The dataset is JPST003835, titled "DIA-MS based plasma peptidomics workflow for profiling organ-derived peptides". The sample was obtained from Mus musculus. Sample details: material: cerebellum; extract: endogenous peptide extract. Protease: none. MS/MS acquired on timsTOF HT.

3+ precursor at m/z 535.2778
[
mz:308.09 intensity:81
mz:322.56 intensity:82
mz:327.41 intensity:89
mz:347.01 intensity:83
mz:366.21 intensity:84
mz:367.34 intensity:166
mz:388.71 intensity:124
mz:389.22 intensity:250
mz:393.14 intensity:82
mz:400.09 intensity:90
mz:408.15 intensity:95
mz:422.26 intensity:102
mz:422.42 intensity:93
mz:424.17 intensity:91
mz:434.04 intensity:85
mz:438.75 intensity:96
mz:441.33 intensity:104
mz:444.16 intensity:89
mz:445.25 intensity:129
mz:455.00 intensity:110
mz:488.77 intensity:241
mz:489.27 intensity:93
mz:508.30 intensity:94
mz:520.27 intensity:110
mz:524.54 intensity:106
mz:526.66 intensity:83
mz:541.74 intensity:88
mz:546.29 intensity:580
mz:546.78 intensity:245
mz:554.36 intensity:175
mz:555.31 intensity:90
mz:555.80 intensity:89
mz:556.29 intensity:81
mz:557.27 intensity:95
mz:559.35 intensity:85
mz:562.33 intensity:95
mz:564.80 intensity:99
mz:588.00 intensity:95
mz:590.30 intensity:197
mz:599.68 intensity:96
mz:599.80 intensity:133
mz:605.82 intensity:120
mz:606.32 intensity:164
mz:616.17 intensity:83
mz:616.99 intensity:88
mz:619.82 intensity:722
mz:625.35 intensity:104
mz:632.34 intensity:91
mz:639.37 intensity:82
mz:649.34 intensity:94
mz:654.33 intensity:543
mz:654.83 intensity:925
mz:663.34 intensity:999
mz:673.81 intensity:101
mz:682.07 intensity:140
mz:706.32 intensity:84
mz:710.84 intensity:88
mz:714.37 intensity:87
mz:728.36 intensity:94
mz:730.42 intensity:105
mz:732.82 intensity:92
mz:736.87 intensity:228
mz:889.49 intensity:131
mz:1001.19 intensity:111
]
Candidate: GASPGRLHISDFSFL (99%)
Modifications: none
Calculated monoisotopic mass: 1602.8154 Da
Precursor mass error: -2.4 ppm
Explained intensity: 45%
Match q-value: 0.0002
Order taken from the database: G1-H8
Annotated peaks: 388.71 b8(2+) | 445.25 b9(2+) | 488.77 b10(2+) | 546.29 b11(2+) | 619.82 b12(2+) | 654.33 b13-H2O(2+) | 654.83 b13-NH3(2+) | 663.34 b13(2+) | 728.36 b14-NH3(2+) | 736.87 b14(2+) | 889.49 b9